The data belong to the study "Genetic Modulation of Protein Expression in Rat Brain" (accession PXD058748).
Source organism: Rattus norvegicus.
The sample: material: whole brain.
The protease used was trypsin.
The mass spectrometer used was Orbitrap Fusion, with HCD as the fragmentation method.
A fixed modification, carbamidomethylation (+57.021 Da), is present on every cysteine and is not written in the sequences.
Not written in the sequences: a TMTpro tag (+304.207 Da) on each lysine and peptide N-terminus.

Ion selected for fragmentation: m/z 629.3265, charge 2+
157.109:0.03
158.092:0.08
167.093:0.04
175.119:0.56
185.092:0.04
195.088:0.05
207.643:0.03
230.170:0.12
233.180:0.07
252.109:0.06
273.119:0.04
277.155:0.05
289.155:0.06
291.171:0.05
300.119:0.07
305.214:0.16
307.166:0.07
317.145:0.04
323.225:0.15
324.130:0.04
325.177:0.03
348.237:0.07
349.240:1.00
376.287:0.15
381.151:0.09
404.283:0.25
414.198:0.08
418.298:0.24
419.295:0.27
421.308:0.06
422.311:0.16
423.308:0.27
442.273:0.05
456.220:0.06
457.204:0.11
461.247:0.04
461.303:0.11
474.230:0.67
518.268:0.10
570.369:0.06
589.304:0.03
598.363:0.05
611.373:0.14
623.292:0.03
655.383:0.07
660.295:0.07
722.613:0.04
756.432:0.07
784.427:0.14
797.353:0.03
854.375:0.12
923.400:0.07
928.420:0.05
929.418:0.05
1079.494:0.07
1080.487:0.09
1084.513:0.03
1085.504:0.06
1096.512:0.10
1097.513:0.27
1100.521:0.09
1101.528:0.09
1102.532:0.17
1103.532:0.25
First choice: VGHGEPSDR (very high, 99%)
Chemical formula: C46[13C]7H85N15[15N]2O18 | Calculated monoisotopic mass: 1256.6434 Da | Mass error: -3.9 ppm | Explained intensity: 39% | Backbone bonds with an ion: 6 of 8 | Precursor neutral mass: 1256.638 Da | Order not shown by the fragments: P6-D8
Assigned peaks: 175.119 is y1 | 474.230 is y4 | 660.295 is y6 | 797.353 is y7 | 854.375 is y8 | 404.283 is b1 | 461.303 is b2 | 598.363 is b3 | 655.383 is b4 | 784.427 is b5 | 157.109 is y1-H2O | 158.092 is y1-NH3 | 273.119 is y2-NH3 | 456.220 is y4-H2O | 457.204 is y4-NH3 | 376.287 is a1 | 570.369 is a3 | 756.432 is a5 | 252.109 is internal GHG | 300.119 is internal PSD | 324.130 is internal HGE | 381.151 is internal GHGE | 305.214 is whole tag